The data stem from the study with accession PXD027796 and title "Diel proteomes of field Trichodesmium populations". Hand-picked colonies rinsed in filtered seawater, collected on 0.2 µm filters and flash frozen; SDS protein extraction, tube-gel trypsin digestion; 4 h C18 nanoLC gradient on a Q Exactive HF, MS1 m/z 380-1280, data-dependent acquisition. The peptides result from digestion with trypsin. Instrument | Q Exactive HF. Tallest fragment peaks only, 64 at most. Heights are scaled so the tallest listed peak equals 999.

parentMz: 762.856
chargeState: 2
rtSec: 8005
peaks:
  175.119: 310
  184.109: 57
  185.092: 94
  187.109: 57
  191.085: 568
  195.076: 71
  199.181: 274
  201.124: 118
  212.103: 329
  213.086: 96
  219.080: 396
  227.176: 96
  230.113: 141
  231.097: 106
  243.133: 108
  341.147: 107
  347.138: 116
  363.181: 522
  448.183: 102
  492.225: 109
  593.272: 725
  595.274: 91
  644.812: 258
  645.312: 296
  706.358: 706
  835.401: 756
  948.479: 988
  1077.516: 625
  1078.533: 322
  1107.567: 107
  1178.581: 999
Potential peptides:
  SMQTELEITEGMR [0.99]
Modifications: none
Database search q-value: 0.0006
Measured neutral mass: 1523.697 Da
Order not fixed by the main ion series: S1-M2, G11-M12
Assignments: 175.119 -> y1, 191.085 -> a2, 212.103 -> int QT-H2O, 213.086 -> int TE-H2O, 219.080 -> b2, 230.113 -> int QT, 231.097 -> int TE, 243.133 -> int EL, 347.138 -> b3, 363.181 -> y3, 448.183 -> b4, 492.225 -> y4, 593.272 -> y5, 644.812 -> y11-H2O²⁺, 645.312 -> y11-NH3²⁺, 706.358 -> y6, 835.401 -> y7, 948.479 -> y8, 1077.516 -> y9, 1178.581 -> y10